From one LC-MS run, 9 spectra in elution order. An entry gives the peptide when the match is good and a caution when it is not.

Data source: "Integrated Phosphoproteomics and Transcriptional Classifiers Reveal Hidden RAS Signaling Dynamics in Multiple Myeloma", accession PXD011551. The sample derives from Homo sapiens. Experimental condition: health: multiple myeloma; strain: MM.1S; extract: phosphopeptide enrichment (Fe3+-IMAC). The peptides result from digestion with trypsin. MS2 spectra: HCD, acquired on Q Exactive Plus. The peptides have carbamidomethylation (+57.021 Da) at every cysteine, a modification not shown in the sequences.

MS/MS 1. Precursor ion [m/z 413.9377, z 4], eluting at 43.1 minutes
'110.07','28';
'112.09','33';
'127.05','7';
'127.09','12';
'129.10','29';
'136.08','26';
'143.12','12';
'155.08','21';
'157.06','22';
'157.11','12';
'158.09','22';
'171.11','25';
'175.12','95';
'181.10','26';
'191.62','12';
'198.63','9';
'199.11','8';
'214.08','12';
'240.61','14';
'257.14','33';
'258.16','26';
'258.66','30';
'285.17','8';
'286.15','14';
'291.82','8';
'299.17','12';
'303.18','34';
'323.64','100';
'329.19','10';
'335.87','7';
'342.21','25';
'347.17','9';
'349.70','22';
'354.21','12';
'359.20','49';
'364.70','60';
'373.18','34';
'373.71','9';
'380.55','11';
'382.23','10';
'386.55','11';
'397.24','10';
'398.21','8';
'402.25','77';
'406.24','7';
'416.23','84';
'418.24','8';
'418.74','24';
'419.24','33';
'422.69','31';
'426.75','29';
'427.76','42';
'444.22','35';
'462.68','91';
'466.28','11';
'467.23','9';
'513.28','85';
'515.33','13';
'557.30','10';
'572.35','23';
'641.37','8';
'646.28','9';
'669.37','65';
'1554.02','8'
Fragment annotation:
m/z 175.12: y(1)
m/z 359.20: y(3)
m/z 416.23: y(4)
m/z 513.28: y(5)
m/z 257.14: y(5)++
m/z 157.11: b(2)++
m/z 240.61: b(3)++
m/z 158.09: y(1)-NH3
m/z 398.21: y(4)-H2O
m/z 382.23: b(3)-H3PO4
m/z 191.62: b(3)-H3PO4++
m/z 646.28: b(5)-H3PO4
m/z 323.64: b(5)-H3PO4++
m/z 422.69: b(7)-H3PO4++
m/z 462.68: b(7)-H2O++
m/z 112.09: imm R-NH3
Match: RRS(ph)PS(ph)PTPTPGPSR
How sure: 0.98
Alternatives: none close

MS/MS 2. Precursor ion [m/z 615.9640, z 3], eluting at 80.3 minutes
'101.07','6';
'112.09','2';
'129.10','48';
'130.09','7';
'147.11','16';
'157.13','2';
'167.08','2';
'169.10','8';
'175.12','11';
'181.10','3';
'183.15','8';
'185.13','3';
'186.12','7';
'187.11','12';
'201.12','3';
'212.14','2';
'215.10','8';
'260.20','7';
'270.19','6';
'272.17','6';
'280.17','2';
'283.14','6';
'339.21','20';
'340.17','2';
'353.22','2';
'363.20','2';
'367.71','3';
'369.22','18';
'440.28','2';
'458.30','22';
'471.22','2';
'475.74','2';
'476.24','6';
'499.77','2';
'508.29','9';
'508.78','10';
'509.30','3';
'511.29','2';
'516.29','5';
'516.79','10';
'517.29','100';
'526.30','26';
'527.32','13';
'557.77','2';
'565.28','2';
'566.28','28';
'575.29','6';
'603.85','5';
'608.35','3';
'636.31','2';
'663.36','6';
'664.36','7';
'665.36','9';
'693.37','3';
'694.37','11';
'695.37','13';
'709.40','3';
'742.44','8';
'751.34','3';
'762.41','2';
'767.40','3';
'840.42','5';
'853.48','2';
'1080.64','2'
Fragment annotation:
m/z 147.11: y(1)
m/z 260.20: y(2)
m/z 458.30: y(4)
m/z 840.42: y(7)
m/z 215.10: b(2)
m/z 129.10: y(1)-H2O
m/z 130.09: y(1)-NH3
m/z 440.28: y(4)-H2O
m/z 527.32: y(5)-H3PO4
m/z 742.44: y(7)-H3PO4
m/z 475.74: y(8)-H2O++
m/z 476.24: y(8)-NH3++
m/z 1080.64: y(10)-H3PO4
m/z 767.40: y(14)-H3PO4++
m/z 187.11: a(2)
m/z 101.07: imm Q
Match: VDGKTS(ph)PIQSKS(ph)PTLK
How sure: 0.65
Alternatives: VDGKT(ph)SPIQSKS(ph)PTLK [0.20]; none of these [0.15]

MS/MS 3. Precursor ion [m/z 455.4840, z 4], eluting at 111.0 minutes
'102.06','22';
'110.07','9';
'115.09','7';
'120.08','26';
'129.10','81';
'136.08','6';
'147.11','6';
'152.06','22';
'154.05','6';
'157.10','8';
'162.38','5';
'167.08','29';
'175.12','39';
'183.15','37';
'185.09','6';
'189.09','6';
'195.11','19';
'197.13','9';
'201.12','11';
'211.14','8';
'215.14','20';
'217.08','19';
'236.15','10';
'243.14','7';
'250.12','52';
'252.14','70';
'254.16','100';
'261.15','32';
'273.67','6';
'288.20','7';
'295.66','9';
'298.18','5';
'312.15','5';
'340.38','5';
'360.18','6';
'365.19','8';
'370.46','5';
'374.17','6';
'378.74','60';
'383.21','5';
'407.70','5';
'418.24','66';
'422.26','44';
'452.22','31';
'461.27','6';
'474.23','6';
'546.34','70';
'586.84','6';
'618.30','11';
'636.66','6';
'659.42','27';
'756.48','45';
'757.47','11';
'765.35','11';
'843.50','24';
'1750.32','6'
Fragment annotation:
m/z 175.12: y(1)
m/z 418.24: y(4)
m/z 546.34: y(5)
m/z 273.67: y(5)++
m/z 659.42: y(6)
m/z 756.48: y(7)
m/z 378.74: y(7)++
m/z 843.50: y(8)
m/z 422.26: y(8)++
m/z 586.84: y(11)++
m/z 254.16: b(2)
m/z 236.15: b(2)-H2O
m/z 365.19: b(3)-H2O
m/z 452.22: b(4)-H3PO4
m/z 765.35: b(7)-H3PO4
m/z 157.10: int PS-CO
m/z 167.08: int PS-H2O
m/z 183.15: int PI-CO
m/z 185.09: int PS
m/z 189.09: int SE-CO
m/z 201.12: int IS
m/z 211.14: int PI
m/z 217.08: int SE
m/z 298.18: int ISP
m/z 102.06: imm E
Match: RPES(ph)PSEISPIKGSVR
How sure: 0.95
Alternatives: none close

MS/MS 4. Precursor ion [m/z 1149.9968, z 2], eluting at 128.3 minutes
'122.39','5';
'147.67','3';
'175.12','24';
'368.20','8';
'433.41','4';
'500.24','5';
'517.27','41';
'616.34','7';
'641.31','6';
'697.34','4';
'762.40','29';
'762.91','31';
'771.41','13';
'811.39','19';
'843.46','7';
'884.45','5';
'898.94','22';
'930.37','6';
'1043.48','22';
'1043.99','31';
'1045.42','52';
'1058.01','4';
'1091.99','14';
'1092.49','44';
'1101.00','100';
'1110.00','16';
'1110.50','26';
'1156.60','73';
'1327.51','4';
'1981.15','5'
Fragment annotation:
m/z 175.12: y(1)
m/z 517.27: y(5)
m/z 616.34: y(6)
m/z 843.46: y(8)
m/z 1156.60: y(11)
m/z 811.39: y(15)++
m/z 762.40: y(15)-H3PO4++
m/z 898.94: y(18)-H3PO4++
m/z 1045.42: b(11)-H3PO4
m/z 1101.00: precursor-H3PO4++
m/z 762.91: y(15)-H3PO4++ isotope
Match: DSSDSADGRAT(ph)PSENLVPSSAR
How sure: 0.90
Alternatives: none close

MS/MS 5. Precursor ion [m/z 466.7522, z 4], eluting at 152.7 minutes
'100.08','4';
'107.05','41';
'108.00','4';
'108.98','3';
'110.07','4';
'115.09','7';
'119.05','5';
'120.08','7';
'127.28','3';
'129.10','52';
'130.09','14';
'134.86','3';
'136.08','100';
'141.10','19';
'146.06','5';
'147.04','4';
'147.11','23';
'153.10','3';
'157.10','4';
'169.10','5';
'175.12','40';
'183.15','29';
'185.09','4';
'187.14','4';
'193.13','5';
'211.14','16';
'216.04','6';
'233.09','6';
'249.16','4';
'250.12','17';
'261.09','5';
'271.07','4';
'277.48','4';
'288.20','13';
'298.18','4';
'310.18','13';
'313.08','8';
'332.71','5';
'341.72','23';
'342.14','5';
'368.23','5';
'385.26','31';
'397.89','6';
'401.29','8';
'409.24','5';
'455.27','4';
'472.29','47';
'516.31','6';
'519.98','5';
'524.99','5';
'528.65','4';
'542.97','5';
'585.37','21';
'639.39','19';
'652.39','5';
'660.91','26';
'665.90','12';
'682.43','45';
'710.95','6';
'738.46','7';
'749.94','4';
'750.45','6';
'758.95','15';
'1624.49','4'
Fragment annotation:
m/z 175.12: y(1)
m/z 288.20: y(2)
m/z 385.26: y(3)
m/z 193.13: y(3)++
m/z 472.29: y(4)
m/z 585.37: y(5)
m/z 682.43: y(6)
m/z 341.72: y(6)++
m/z 660.91: y(12)++
m/z 368.23: y(3)-NH3
m/z 332.71: y(6)-H2O++
m/z 652.39: y(12)-NH3++
m/z 261.09: b(2)-NH3
m/z 250.12: a(2)
m/z 129.10: int VG-CO
m/z 157.10: int VG
m/z 183.15: int PL-CO
m/z 185.09: int SP
m/z 211.14: int PL
m/z 298.18: int PLS
m/z 136.08: imm Y
Match: NYS(ph)VGSRPLKPLSPLR
How sure: 0.85
Alternatives: none of these [0.15]

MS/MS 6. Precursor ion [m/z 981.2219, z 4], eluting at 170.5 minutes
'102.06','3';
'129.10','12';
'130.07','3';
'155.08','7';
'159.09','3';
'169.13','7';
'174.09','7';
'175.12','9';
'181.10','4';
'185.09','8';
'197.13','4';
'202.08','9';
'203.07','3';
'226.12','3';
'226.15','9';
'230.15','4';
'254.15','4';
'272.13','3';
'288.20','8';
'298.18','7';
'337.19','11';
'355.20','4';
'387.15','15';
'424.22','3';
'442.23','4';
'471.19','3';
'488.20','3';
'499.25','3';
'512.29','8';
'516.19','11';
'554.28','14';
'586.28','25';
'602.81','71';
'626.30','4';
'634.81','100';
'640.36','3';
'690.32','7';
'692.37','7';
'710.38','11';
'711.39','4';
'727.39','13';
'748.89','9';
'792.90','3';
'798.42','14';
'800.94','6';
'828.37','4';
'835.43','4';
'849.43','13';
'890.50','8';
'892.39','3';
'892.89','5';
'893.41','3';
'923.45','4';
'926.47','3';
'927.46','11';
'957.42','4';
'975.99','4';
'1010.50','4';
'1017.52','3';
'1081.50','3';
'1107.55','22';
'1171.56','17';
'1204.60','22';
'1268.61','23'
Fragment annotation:
m/z 175.12: y(1)
m/z 288.20: y(2)
m/z 512.29: y(4)
m/z 640.36: y(5)
m/z 727.39: y(6)
m/z 798.42: y(7)
m/z 927.46: y(8)
m/z 1171.56: y(10)
m/z 586.28: y(10)++
m/z 1268.61: y(11)
m/z 634.81: y(11)++
m/z 892.39: y(16)++
m/z 202.08: b(2)
m/z 499.25: b(5)
m/z 792.90: b(14)++
m/z 849.43: b(15)++
m/z 926.47: b(17)++
m/z 975.99: b(18)++
m/z 355.20: y(6)-H2O++
m/z 1010.50: y(9)-CH4SO
m/z 1107.55: y(10)-CH4SO
m/z 554.28: y(10)-CH4SO++
m/z 1204.60: y(11)-CH4SO
m/z 602.81: y(11)-CH4SO++
m/z 626.30: y(11)-NH3++
m/z 690.32: y(12)-H2O++
m/z 710.38: b(7)-H3PO4
m/z 1017.52: b(19)-H2O++
m/z 174.09: a(2)
m/z 155.08: int PG
m/z 169.13: int PV-CO
m/z 185.09: int SP
m/z 197.13: int PV
m/z 203.07: int SD
m/z 230.15: int TK
m/z 254.15: int PGV
m/z 272.13: int SPS
m/z 298.18: int PVT
m/z 387.15: int PSSD
m/z 471.19: int EPPM(ox)
m/z 516.19: int PSSDE
m/z 102.06: imm E
m/z 892.89: y(16)++ isotope
Match: NSPVTKT(ph)PPRDLPTIPGVTSPSSDEPPM(ox)EASQSHLR
How sure: 0.75
Alternatives: NSPVTKTPPRDLPT(ph)IPGVTSPSSDEPPM(ox)EASQSHLR [0.10]; none of these [0.15]

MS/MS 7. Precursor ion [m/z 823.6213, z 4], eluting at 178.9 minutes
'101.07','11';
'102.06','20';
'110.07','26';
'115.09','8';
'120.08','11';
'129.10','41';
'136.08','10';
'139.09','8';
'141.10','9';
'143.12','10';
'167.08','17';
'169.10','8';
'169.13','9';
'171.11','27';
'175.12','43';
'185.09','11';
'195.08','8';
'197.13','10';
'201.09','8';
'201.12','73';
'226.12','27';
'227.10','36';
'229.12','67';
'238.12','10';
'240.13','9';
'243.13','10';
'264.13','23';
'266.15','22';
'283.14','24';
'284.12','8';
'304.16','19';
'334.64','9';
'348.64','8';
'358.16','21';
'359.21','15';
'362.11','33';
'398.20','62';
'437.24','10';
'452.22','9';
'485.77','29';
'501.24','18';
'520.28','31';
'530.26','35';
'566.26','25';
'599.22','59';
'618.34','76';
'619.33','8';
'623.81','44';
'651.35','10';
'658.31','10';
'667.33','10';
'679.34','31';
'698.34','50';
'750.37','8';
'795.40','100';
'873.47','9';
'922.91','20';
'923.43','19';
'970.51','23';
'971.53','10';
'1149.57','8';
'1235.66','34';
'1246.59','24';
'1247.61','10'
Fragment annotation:
m/z 175.12: y(1)
m/z 304.16: y(2)
m/z 530.26: y(4)
m/z 698.34: y(6)
m/z 795.40: y(7)
m/z 398.20: y(7)++
m/z 623.81: y(11)++
m/z 171.11: b(2)
m/z 658.31: y(12)-H3PO4++
m/z 922.91: y(17)-H3PO4++
m/z 143.12: a(2)
m/z 240.13: int AAP
m/z 266.15: int PPA
m/z 283.14: int PQG
m/z 284.12: int GPE
m/z 362.11: int PPS(ph)
m/z 437.24: int PELP
m/z 452.22: int PPEQ
m/z 566.26: int PQGGPE
m/z 101.07: imm Q
m/z 102.06: imm E
Match: VAESAAAAPQGGPELPPS(ph)PAS(ph)PPEQPPAPEER
How sure: 0.45
Alternatives: VAES(ph)AAAAPQGGPELPPS(ph)PASPPEQPPAPEER [0.30]; VAES(ph)AAAAPQGGPELPPSPAS(ph)PPEQPPAPEER [0.15]

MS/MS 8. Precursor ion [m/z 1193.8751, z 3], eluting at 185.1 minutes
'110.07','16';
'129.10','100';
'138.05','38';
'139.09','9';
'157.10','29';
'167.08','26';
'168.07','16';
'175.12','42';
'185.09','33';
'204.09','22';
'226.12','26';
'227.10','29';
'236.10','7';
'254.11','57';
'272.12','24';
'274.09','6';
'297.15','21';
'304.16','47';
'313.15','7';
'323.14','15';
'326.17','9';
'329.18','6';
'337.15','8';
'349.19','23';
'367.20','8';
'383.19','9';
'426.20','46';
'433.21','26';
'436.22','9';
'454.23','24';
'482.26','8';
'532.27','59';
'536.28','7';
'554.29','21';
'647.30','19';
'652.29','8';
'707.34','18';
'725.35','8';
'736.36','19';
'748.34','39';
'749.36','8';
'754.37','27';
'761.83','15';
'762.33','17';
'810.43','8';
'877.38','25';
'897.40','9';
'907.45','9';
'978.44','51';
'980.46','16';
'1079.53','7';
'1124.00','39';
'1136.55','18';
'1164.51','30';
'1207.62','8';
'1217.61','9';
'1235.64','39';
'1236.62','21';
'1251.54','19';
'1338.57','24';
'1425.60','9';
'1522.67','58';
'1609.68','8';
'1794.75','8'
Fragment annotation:
m/z 175.12: y(1)
m/z 304.16: y(2)
m/z 433.21: y(3)
m/z 532.27: y(4)
m/z 647.30: y(5)
m/z 748.34: y(6)
m/z 877.38: y(7)
m/z 978.44: y(8)
m/z 1164.51: y(9)
m/z 1251.54: y(10)
m/z 1338.57: y(11)
m/z 1425.60: y(12)
m/z 1522.67: y(13)
m/z 761.83: y(13)++
m/z 1609.68: y(14)
m/z 897.40: y(16)++
m/z 329.18: b(3)
m/z 554.29: b(6)
m/z 754.37: b(8)
m/z 980.46: b(10)
m/z 1079.53: b(11)
m/z 1136.55: b(12)
m/z 1235.64: b(13)
m/z 810.43: b(17)++
m/z 1124.00: y(21)-H3PO4++
m/z 536.28: b(6)-H2O
m/z 736.36: b(8)-H2O
m/z 1217.61: b(13)-H2O
m/z 129.10: int VG-CO
m/z 157.10: int VG
m/z 167.08: int PS-H2O
m/z 185.09: int PS
m/z 226.12: int PGA
m/z 227.10: int EP
m/z 254.11: int AAE-H2O
m/z 272.12: int AAE
m/z 297.15: int PGAA
m/z 326.17: int PEV
m/z 383.19: int PEVG
m/z 426.20: int PGAAE
m/z 482.26: int PEVGV
m/z 762.33: y(13)++ isotope
Match: EAKPGAAEPEVGVPSSLS(ph)PSSPSSSWTETDVEER
How sure: 0.60
Alternatives: EAKPGAAEPEVGVPSS(ph)LSPSSPSSSWTETDVEER [0.20]; EAKPGAAEPEVGVPS(ph)SLSPSSPSSSWTETDVEER [0.15]

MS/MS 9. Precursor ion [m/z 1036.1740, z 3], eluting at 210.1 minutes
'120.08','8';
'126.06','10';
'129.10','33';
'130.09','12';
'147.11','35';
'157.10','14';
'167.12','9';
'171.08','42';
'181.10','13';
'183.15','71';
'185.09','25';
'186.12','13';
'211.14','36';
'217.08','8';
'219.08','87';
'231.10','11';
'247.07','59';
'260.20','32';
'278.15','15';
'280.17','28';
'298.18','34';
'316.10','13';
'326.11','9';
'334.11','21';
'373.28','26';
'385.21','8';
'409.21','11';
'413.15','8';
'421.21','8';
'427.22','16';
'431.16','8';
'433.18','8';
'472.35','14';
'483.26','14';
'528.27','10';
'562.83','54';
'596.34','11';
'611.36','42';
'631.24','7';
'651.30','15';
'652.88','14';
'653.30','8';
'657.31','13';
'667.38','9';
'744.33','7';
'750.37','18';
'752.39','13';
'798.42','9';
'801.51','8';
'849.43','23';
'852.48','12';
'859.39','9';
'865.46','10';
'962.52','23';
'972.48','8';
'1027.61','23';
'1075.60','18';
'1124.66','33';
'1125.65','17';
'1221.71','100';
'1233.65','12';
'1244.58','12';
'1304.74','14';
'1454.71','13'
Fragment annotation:
m/z 147.11: y(1)
m/z 260.20: y(2)
m/z 373.28: y(3)
m/z 472.35: y(4)
m/z 801.51: y(7)
m/z 1027.61: y(9)
m/z 1124.66: y(10)
m/z 562.83: y(10)++
m/z 1221.71: y(11)
m/z 611.36: y(11)++
m/z 247.07: b(2)
m/z 334.11: b(3)
m/z 431.16: b(4)
m/z 129.10: y(1)-H2O
m/z 130.09: y(1)-NH3
m/z 1304.74: y(12)-H3PO4
m/z 652.88: y(12)-H3PO4++
m/z 852.48: y(16)-H3PO4++
m/z 316.10: b(3)-H2O
m/z 413.15: b(4)-H2O
m/z 219.08: a(2)
m/z 157.10: int SP-CO
m/z 183.15: int PL-CO
m/z 185.09: int SP
m/z 186.12: int GK
m/z 211.14: int PL
m/z 217.08: int SE
m/z 231.10: int ET
m/z 280.17: int SPL-H2O
m/z 298.18: int SPL
m/z 385.21: int SPLS
m/z 421.21: int PPPE
m/z 427.22: int PLSE
m/z 433.18: int TEMA
m/z 528.27: int PLSET
m/z 651.30: int PPPETE
m/z 657.31: int PLSETE
Match: DMSPLSETEMALGKDVT(ph)PPPETEVVLIK
How sure: 0.90
Alternatives: none close